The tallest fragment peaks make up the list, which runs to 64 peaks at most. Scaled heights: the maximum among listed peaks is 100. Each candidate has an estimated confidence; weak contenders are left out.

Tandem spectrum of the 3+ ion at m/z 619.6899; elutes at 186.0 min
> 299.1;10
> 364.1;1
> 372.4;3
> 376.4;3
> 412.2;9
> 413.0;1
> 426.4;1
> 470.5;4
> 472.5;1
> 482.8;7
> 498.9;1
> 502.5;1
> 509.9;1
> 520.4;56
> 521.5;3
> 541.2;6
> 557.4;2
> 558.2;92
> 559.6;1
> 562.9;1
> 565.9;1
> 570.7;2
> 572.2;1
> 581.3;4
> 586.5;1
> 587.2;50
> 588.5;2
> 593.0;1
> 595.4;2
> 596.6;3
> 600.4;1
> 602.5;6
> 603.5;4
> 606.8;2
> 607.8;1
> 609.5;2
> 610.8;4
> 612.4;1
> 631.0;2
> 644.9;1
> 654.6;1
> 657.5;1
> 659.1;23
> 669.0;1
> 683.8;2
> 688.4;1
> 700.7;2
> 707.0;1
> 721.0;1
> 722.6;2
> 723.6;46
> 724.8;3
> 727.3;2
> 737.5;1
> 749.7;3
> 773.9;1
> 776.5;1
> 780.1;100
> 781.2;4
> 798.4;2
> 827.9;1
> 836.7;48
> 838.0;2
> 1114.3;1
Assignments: y(2) +LS[Phospho] 299.1 | y(3) +L 412.2 | y(4) +E 541.2 | b(3)(2+) +[TMT6plex]-GK[TMT6plex]V 372.4 | b(5)(2+) +PV 470.5 | b(7)(2+) +TY 602.5 | b(8)(2+) +L 659.1 | b(9)(2+) +E 723.6 | b(10)(2+) +L 780.1 | b(11)(2+) +L 836.7 | p-98(3+) 587.2 | y(3) 13C 413.0
Best hit: [TMT6plex]-GK[TMT6plex]VPVTYLELLS[Phospho] (secure)
Mods: a TMT 6/10/11-plex tag on the N-terminus, a TMT 6/10/11-plex tag on K2 and phosphorylation on S12
Molecular formula: C78[13C]8H144N15[15N]2O25P
Monoisotopic mass: 1856.0466 Da
Explained intensity: 56%
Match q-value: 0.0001
Protein match: Endophilin-B2 (Sh3glb2, Q8R3V5)
Protein positions: 389-400
Precursor neutral mass: 1856.048 Da
Order not fixed by the main ion series: G1-V3, P4-V5, T6-Y7

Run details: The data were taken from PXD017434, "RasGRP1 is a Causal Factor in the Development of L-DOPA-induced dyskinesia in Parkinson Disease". Species sampled: Mus musculus. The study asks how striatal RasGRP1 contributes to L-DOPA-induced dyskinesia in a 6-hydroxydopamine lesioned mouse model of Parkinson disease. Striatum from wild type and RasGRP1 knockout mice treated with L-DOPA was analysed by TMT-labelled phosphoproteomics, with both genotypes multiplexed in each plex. Recorded for this sample: material: striatum; treatment: L-DOPA; extract: phosphopeptide enrichment (Fe-NTA). Enzyme used for proteolysis: trypsin. Peptides were fragmented with CID and the spectra were recorded on Orbitrap Fusion. Fragment masses are of low resolution, good to about 0.5 m/z.